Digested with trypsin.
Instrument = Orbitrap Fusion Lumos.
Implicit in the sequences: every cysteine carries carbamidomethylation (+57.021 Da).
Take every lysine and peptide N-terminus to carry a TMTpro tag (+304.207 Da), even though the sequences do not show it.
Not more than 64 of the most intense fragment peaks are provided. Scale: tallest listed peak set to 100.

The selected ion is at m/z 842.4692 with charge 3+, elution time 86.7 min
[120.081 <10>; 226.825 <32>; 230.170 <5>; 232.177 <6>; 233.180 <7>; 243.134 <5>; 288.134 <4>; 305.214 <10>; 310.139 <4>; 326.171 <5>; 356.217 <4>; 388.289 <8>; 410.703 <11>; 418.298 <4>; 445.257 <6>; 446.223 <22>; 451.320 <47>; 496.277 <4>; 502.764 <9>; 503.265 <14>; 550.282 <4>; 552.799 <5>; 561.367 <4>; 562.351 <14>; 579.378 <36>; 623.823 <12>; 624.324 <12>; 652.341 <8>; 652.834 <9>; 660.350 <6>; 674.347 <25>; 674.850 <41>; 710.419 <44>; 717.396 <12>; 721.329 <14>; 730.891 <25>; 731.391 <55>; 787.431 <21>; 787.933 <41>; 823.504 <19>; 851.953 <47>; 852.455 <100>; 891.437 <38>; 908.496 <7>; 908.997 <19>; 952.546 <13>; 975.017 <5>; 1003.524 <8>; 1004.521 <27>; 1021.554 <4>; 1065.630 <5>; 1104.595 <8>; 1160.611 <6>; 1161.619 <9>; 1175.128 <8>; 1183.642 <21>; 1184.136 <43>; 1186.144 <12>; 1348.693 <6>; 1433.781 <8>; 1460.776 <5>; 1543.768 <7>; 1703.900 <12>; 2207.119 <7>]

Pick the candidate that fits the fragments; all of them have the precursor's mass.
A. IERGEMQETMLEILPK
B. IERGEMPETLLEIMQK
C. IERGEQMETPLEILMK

Candidate B, IERGEMPETLLEIMQK.

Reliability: confident
Marked peaks: b12++ (851.953), y1+ (451.320), y3+ (710.419), y2+ (579.378), b10++ (730.891), b9++ (674.347), b11++ (787.431), y4+ (823.504), y2-NH3+ (562.351), y5+ (952.546), b8++ 13C (624.324), b8++ (623.823), tag ion (305.214), b6-NH3+ (1003.524), b13++ (908.496), b5++ (445.257), b10+ (1460.776), y6+ (1065.630), b1+ (418.298), int(LLE) (356.217), y2-H2O+ (561.367)